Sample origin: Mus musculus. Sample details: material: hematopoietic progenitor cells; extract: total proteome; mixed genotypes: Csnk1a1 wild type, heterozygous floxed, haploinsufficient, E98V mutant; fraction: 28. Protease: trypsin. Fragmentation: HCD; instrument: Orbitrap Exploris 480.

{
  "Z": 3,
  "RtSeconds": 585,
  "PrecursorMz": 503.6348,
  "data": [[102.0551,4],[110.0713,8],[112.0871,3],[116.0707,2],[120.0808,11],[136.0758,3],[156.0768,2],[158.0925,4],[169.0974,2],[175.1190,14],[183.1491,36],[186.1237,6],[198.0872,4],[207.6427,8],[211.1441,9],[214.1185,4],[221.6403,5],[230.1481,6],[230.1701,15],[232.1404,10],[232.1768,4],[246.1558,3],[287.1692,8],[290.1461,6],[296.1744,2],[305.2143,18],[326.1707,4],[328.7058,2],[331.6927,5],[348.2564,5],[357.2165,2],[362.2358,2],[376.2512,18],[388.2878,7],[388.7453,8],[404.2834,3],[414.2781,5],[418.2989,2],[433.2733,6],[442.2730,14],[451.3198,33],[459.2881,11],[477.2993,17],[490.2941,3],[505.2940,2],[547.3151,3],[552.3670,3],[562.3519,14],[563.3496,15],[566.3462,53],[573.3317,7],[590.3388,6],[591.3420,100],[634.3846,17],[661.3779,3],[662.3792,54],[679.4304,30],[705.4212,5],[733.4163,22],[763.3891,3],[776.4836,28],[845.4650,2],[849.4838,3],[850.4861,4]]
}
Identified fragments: 451.3198 = y1 | 566.3462 = y2 | 679.4304 = y3 | 776.4836 = y4 | 388.7453 = y4²⁺ | 376.2512 = b1 | 477.2993 = b2 | 591.3420 = b3 | 662.3792 = b4 | 733.4163 = b5 | 459.2881 = b2-H2O | 573.3317 = b3-H2O | 348.2564 = a1 | 563.3496 = a3 | 634.3846 = a4 | 705.4212 = a5 | 169.0974 = AP internal | 183.1491 = PL-CO internal | 211.1441 = PL internal | 326.1707 = PLD internal | 305.2143 = tag ion
First choice: [TMTpro]-ATNAAPLDK[TMTpro] (very strong)
PTMs: a TMTpro tag on the N-terminus and a TMTpro tag on K9; Formula: C54[13C]14H115N13[15N]4O20; Intensity explained: 69%; Bonds covered: 8 of 8; Source protein: Mediator of RNA polymerase II transcription subunit 1 (Med1, Q925J9); Organism: Mus musculus; Stretches of unproven order: none